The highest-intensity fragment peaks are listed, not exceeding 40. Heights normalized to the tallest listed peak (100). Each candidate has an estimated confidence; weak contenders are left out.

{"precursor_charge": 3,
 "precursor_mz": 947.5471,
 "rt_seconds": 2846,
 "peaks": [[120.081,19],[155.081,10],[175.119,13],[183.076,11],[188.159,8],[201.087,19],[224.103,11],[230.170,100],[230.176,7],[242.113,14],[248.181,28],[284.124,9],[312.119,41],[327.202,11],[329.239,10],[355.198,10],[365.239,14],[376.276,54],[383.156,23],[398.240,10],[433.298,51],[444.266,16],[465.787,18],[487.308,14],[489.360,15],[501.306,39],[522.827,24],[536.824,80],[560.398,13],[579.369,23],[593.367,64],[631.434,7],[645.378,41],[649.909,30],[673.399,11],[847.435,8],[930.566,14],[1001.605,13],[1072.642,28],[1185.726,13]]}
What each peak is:
376.276 → y1 +K[TMT6plex]
433.298 → y2 +G
645.378 → y4 +PD
329.239 → b1 +[TMT6plex]-V
444.266 → b2 +D
930.566 → b4 +K[TMT6plex]E
465.787 → b4++
1001.605 → b5 +A
501.306 → b5++
1072.642 → b6 +A
536.824 → b6++
1185.726 → b7 +L
593.367 → b7++
649.909 → b8++ +L
183.076 → int EA-H2O
201.087 → int EA
224.103 → int PSG-H2O
242.113 → int PSG
355.198 → int LPSG
487.308 → int K[TMT6plex]E
230.170 → cleaved tag
Assignment: [TMT6plex]-VDK[TMT6plex]EAALLPSGLALEETPDGK[TMT6plex] (99%)
Modifications: a TMT 6/10/11-plex tag on the N-terminus, a TMT 6/10/11-plex tag on K3 and a TMT 6/10/11-plex tag on K21; Cleavages seen: 10 of 20; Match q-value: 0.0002

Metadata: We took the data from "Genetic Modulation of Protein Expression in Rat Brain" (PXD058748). In terms of species, the sample is from Rattus norvegicus. The sample: material: whole brain. Enzymatic digestion was performed using trypsin. Setup: Orbitrap Fusion, HCD.